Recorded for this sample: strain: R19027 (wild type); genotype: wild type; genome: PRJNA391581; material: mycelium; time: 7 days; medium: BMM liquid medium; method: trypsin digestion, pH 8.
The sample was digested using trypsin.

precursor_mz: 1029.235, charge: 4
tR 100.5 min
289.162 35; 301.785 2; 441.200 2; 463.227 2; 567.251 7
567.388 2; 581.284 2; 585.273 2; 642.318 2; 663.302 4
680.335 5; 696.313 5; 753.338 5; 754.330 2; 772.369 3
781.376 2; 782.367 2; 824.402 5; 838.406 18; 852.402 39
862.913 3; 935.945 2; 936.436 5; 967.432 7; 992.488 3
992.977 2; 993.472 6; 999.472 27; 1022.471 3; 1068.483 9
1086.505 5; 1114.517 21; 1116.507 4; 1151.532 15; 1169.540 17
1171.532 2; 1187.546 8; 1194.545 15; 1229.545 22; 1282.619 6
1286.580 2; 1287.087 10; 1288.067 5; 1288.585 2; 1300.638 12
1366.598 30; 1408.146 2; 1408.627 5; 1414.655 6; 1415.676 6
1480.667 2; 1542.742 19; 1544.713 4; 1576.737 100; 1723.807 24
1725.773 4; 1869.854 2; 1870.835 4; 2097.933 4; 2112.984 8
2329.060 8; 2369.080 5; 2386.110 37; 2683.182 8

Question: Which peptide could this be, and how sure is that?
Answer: ALVC(cam)HDGVFSTLNQWGSEELFFPIHDFEGTIYDNR
How sure: firm

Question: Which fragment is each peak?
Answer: 289.162: y2 | 567.251: y4 | 680.335: y5 | 781.376: y6 | 838.406: y7 | 967.432: y8 | 1114.517: y9 | 1229.545: y10 | 1366.598: y11 | 1576.737: y13 | 1723.807: y14 | 935.945: y15++ | 992.488: y16++ | 2112.984: y17 | 2329.060: y19 | 2386.110: y20 | 1286.580: y21++ | 581.284: b5 | 696.313: b6 | 753.338: b7 | 852.402: b8 | 999.472: b9 | 1086.505: b10 | 1187.546: b11 | 1300.638: b12 | 1414.655: b13 | 1542.742: b14 | 663.302: y5-NH3 | 2369.080: y20-NH3 | 2683.182: y22-NH3 | 1068.483: b10-H2O | 1169.540: b11-H2O | 585.273: b11-H2O++ | 1282.619: b12-H2O | 824.402: a8 | 463.227: int(PIHD)